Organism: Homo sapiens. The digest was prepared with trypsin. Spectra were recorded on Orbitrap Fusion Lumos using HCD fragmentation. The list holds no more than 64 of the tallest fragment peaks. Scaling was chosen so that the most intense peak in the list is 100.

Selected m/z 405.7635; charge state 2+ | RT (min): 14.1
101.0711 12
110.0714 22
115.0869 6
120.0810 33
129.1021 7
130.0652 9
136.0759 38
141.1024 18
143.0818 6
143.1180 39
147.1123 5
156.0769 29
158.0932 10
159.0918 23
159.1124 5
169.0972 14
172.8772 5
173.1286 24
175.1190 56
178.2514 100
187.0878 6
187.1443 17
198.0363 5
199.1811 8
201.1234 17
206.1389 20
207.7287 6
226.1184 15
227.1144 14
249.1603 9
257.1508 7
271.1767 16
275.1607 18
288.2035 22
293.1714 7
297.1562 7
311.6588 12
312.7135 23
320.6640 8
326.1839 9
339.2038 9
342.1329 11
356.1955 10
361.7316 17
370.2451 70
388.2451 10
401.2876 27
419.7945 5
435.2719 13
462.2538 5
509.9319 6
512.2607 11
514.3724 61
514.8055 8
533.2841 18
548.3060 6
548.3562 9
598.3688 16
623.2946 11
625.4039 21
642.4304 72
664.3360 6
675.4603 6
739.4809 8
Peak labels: y1 (175.1190), y2 (288.2035), y3 (401.2876), y5 (642.4304), y6 (739.4809), y6^2+ (370.2451), b2 (169.0972), y1-NH3 (158.0932), y2-NH3 (271.1767), y5-NH3 (625.4039), y6-NH3^2+ (361.7316), a2 (141.1024), internal-PLQ (339.2038), immonium Q (101.0711)
Best hit: APLQLLR
P(correct): 40%
Lower-ranked matches: PAQLLLR, 10%; PAQILLR, 10%; PAQILIR, 10%